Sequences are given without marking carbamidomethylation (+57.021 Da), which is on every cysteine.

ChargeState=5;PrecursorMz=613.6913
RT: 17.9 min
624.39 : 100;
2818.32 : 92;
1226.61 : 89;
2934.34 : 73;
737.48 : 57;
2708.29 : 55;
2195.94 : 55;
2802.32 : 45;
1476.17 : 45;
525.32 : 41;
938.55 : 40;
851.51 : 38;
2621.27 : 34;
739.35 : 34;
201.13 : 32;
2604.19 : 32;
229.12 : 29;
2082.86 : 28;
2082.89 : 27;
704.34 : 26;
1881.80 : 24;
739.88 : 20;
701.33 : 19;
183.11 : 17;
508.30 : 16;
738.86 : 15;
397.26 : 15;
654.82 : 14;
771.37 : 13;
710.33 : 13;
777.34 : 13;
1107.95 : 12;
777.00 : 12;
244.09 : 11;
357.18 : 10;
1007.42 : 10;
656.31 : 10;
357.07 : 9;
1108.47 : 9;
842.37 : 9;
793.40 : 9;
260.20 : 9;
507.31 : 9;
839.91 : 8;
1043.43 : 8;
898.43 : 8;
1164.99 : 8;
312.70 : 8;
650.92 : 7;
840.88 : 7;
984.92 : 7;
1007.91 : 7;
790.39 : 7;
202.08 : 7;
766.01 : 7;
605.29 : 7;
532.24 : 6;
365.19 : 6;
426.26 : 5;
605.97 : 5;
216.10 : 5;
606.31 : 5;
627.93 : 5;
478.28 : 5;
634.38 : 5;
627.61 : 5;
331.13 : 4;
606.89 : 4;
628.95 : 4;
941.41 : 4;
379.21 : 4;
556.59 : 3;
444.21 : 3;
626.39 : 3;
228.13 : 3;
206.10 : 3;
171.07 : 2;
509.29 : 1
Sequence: LDQSPM(+15.99)HSISHHHTGDESNSNLVQHIK
Confidence in the match: confident, 99%
Close rivals: -
Formula: C127H198N42O45S | Explained intensity: 58% | Bonds covered: 13 of 26 | Species: Drosophila melanogaster | Observed mass: 3063.420 Da | Order not fixed by the main ion series: P5-H11, H13-N19, I26-K27
What each peak is:
201.13: a2+
202.08: SN internal
216.10: QS internal
229.12: b2+
244.09: DQ internal
260.20: y2+
312.70: y5++
331.13: DQS internal
357.18: b3+
379.21: QHI internal
397.26: y3+
426.26: y7++
444.21: b4+
507.31: y4-H2O+
508.30: y4-NH3+
525.32: y4+
605.97: y16+++
624.39: y5+
737.48: y6+
839.91: y15++
851.51: y7+
938.55: y8+
1476.17: y26++
2195.94: b20-H2O+
2604.19: y23-NH3+
2621.27: y23+
2708.29: y24+
2818.32: y25-H2O+
2934.34: y26-NH3+

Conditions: The sample was obtained from Drosophila melanogaster. Experimental condition: strain: S2 cells; material: nuclear extract; extract: immunoprecipitation eluate. Peptides were produced with trypsin as the protease. Data were collected on Orbitrap Fusion Lumos.